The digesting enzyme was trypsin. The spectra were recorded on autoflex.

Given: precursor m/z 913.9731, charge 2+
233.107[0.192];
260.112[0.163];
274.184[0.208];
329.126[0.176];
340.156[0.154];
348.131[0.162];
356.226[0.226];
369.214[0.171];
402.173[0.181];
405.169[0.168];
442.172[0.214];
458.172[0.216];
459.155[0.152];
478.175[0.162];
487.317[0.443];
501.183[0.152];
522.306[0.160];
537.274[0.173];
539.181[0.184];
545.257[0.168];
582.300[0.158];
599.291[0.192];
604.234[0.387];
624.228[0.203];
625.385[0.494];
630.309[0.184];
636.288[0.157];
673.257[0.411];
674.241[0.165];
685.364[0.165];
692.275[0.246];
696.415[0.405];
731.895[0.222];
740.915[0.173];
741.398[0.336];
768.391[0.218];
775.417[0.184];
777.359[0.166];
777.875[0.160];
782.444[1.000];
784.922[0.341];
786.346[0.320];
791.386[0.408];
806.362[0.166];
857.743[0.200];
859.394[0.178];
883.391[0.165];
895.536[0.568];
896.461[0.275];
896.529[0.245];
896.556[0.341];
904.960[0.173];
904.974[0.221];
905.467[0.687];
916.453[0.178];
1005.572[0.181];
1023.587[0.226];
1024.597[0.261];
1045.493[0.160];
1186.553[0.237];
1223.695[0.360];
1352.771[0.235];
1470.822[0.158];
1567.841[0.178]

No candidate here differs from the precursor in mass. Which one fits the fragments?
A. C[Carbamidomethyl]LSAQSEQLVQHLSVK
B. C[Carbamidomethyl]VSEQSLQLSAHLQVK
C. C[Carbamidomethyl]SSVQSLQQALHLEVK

Option: B; peptide: C[Carbamidomethyl]VSEQSLQLSAHLQVK. Count the b and y ions that match: 1 for A, 11 for B and 1 for C.

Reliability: secure, 99%
What each peak is: {"487.317": "y4", "782.444": "y7", "895.536": "y8", "1023.587": "y9", "1223.695": "y11", "740.915": "y13++", "1567.841": "y14", "260.112": "b2", "604.234": "b5", "1045.493": "b9", "791.386": "b14++", "356.226": "y3-H2O", "1005.572": "y9-H2O", "731.895": "y13-H2O++", "775.417": "y14-H2O++", "329.126": "b3-H2O", "458.172": "b4-H2O", "673.257": "b6-H2O", "674.241": "b6-NH3", "786.346": "b7-H2O", "1186.553": "b11-NH3", "904.974": "precursor-H2O++", "905.467": "precursor-NH3++", "1024.597": "y9 13C"}